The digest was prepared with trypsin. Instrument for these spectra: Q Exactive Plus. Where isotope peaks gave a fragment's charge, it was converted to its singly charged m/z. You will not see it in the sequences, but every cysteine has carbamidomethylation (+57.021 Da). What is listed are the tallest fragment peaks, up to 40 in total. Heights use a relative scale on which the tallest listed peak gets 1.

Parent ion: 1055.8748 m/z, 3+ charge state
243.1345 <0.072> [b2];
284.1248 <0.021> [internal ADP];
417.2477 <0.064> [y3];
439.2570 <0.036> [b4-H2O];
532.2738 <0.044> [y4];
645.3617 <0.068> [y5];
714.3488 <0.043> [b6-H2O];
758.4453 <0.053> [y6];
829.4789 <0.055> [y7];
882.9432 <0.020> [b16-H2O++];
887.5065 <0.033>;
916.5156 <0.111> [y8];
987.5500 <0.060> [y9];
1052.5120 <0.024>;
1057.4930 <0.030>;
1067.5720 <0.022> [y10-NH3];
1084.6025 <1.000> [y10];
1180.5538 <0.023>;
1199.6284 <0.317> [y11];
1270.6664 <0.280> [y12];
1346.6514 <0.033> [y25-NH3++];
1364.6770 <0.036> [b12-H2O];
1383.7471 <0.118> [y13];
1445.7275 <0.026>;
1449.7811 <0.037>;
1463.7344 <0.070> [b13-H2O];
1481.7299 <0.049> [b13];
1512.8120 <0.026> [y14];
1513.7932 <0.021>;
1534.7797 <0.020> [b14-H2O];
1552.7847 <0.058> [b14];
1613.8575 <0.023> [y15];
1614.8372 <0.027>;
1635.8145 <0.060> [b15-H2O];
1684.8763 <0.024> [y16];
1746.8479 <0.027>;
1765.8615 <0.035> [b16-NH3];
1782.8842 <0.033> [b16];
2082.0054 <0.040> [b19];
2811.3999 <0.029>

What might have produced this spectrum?
ELLTQM[Oxidation]GQLHQSVATELADPASAILDIER
Est. probability: 99%

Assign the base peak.
The m/z 1084.6025 peak is y10, meaning the last 10 residues (PASAILDIER), charge 1+.

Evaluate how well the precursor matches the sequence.
With a calculated m/z of 1055.8747, the error comes to +0.1 ppm.

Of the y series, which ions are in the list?
y3, y4, y5, y6, y7, y8, y9, y10, y11, y12, y13, y14, y15 and y16.